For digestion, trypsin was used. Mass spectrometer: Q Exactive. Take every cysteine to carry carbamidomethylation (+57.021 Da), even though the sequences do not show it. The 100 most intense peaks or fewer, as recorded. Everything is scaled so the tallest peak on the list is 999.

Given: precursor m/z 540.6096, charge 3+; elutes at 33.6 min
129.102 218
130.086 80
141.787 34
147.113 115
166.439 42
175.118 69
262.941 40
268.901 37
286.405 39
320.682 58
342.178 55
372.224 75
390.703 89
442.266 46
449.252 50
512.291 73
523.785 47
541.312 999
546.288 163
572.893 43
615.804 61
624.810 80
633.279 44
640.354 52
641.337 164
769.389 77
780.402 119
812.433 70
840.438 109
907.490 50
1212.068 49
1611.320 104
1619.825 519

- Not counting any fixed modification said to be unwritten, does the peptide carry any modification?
  None to report.

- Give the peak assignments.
  y1-H2O (129.10); y1-NH3 (130.09); y1 (147.11); y7²⁺ (342.18); y4 (372.22); y8²⁺ (390.70); b4 (512.29); y6 (546.29); b11-H2O²⁺ (615.80); b11²⁺ (624.81); b5 (641.34); b6 (769.39); y8 (780.40); a7 (812.43); b7 (840.44); parent (1619.83)

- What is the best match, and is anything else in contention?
  RQQVEQAPHSSPGAK (0.90)

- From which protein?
  Guanosine-3',5'-bis(diphosphate) 3'-pyrophosphohydrolase MESH1 (Hddc3, A0A8I5ZQC5), residues 106 to 120 (other genes whose proteins hold it: 1).

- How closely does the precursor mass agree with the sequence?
  The mass error is -6.5 ppm, as the calculated m/z is 540.6131.

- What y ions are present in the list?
  y1, y4, y6, y7 and y8.